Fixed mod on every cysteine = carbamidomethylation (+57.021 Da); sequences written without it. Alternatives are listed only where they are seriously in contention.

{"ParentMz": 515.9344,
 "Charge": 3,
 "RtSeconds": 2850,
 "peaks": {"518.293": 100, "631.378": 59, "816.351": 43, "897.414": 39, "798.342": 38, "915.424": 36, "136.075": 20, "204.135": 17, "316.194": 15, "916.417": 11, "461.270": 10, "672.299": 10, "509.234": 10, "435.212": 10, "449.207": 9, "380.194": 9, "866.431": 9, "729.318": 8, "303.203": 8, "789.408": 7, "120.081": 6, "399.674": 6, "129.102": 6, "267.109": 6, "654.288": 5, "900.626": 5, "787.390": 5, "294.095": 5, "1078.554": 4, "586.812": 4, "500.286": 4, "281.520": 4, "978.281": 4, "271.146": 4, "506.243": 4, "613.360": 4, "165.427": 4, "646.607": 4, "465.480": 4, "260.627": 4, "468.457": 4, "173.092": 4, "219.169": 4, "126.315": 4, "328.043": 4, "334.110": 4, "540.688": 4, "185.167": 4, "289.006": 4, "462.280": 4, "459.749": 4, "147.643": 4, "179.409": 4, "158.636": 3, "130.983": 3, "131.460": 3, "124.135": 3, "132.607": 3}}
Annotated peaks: y2 +GK = 204.14, y3 +V = 303.20, y5 +GT = 461.27, y6 +G = 518.29, y7 +L = 631.38, y7 2+ = 316.19, b2 +EH = 267.11, b3 +L = 380.19, b4 +E = 509.23, b5 +Y = 672.30, b6 +G = 729.32, b7 +S = 816.35, b8 +V = 915.42, y1-H2O = 129.10, y6-H2O = 500.29, y7-H2O = 613.36, b5-H2O = 654.29, b7-H2O = 798.34, b7-H2O 2+ = 399.67, b8-H2O = 897.41, b8-H2O 2+ = 449.21, Imm-Y = 136.08
Rank 1: EHLEYGSVLGGTVGK - 0.99
PTMs: none | Calculated mass: 1544.7835 Da | Share of listed intensity explained: 74% | Bonds covered: 11 of 14 | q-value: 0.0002 | Protein: Pre-mRNA-splicing factor prp5 (prp5, O13615) | Residues: 52-66 | Observed mass: 1544.781 Da

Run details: The sample is from Schizosaccharomyces pombe. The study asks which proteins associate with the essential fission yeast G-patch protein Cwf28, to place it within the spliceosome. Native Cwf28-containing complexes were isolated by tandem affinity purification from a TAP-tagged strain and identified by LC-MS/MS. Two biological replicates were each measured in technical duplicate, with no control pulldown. Recorded for this sample: strain: h- cwf28-TAP::KanMX4; genotype: Cwf28 C-terminally TAP-tagged; material: tandem affinity purification eluate from cells; treatment: bait: Cwf28-TAP; medium: YE + 5S, 32 °C; extract: tandem affinity purification, tryptic digest. Protease used: trypsin. Spectra were recorded on LTQ Orbitrap Elite using HCD fragmentation.